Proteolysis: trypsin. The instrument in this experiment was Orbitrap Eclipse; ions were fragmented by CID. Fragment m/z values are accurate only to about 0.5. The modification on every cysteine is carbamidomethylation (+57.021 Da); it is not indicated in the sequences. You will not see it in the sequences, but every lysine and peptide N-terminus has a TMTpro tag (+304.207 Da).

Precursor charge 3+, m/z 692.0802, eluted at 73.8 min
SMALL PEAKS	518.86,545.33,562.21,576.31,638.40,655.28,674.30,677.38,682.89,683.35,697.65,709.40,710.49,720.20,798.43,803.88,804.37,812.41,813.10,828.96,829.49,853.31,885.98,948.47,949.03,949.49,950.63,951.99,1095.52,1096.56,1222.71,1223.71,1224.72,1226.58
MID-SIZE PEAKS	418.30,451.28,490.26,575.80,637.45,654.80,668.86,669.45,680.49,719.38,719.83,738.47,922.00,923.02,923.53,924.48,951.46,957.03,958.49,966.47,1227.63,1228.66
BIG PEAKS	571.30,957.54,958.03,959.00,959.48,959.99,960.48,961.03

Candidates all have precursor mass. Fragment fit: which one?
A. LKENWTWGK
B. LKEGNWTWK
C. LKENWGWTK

B, sequence LKEGNWTWK. b and y ion matches: 7 for A, 14 for B and 9 for C.

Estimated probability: 0.99
What each peak is: 451.28: y(1)+; 637.45: y(2)+; 738.47: y(3)+; 1095.52: y(6)+; 828.96: y(8)++; 418.30: b(1)+; 490.26: b(3)++; 518.86: b(4)++; 575.80: b(5)++; 668.86: b(6)++; 719.38: b(7)++; 812.41: b(8)++; 710.49: b(7)-H2O++; 638.40: y(2)+ 13C; 1096.56: y(6)+ 13C